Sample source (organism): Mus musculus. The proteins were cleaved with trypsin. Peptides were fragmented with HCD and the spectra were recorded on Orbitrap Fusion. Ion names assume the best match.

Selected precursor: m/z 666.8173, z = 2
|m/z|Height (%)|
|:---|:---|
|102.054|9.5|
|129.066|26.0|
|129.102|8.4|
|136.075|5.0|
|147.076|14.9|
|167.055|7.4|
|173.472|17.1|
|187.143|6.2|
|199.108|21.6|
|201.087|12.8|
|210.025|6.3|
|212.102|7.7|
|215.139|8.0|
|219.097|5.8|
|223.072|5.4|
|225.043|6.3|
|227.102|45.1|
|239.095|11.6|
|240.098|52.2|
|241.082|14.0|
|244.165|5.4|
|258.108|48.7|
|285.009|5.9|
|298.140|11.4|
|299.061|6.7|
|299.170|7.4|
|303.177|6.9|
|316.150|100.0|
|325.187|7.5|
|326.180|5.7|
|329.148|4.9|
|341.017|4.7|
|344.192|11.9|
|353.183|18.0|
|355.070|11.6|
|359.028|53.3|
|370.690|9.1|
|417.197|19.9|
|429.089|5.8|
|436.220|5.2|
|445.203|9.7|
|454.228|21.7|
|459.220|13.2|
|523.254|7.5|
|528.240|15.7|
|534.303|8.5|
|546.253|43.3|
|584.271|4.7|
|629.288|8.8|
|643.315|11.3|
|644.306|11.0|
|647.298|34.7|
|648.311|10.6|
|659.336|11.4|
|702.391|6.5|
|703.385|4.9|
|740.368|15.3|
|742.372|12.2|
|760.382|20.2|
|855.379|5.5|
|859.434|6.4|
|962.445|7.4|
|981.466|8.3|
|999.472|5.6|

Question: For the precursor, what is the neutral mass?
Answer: Subtract 1.00728 from the m/z and multiply the result by 2: 1331.620 Da.

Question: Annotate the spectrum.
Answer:
219.097: y2 +EA
316.150: y3 +P
417.197: y4 +T
659.336: y5 +K[+114.0429]
962.445: y8 +TSD
258.108: b2 +EQ
201.087: y2-H2O
298.140: y3-H2O
240.098: b2-H2O
241.082: b2-NH3
353.183: b3-H2O
454.228: b4-H2O
999.472: b8-H2O
102.054: a1
445.203: internal SDK[+114.0429]
459.220: internal DK[+114.0429]T
546.253: internal TSDK[+114.0429]

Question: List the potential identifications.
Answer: EQLTSDK[+114.0429]TPEA, probability 0.99

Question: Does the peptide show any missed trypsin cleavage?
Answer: Zero.